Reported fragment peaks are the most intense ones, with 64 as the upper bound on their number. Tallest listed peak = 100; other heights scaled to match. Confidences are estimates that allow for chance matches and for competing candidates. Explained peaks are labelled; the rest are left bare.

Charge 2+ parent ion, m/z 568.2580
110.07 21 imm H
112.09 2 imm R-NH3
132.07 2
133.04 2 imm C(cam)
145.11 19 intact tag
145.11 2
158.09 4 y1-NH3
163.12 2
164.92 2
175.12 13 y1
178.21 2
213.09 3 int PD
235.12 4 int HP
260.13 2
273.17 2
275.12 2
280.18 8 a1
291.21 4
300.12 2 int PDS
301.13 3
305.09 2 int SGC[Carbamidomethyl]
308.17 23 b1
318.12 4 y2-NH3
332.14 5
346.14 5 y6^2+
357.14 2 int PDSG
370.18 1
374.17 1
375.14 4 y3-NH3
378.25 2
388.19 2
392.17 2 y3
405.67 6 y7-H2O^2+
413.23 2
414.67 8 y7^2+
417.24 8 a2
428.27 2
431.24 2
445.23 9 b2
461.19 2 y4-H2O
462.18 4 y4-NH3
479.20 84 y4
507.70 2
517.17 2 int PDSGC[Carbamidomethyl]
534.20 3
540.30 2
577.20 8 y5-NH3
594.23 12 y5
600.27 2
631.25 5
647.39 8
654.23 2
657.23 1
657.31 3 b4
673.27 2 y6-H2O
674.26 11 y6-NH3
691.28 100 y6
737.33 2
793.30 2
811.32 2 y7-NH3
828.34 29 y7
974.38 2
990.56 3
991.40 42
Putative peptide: [iTRAQ4plex]-YHPDSGC[Carbamidomethyl]R
Assignment confidence: 99%
PTMs: an iTRAQ 4-plex tag on the N-terminus and carbamidomethylation on C7
Formula: C44[13C]3H70N15[15N]O15S
Monoisotopic mass: 1134.4998 Da
Precursor error: +1.4 ppm
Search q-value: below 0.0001
Species: Mus musculus

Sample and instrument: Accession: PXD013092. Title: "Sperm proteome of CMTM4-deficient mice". The analysed material came from Mus musculus. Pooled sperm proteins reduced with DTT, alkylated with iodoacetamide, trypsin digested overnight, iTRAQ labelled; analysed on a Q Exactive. The sample: material: sperm; itraq mix: Cmtm4 knockout and wild type. Protein digestion was performed with trypsin. Run on Q Exactive.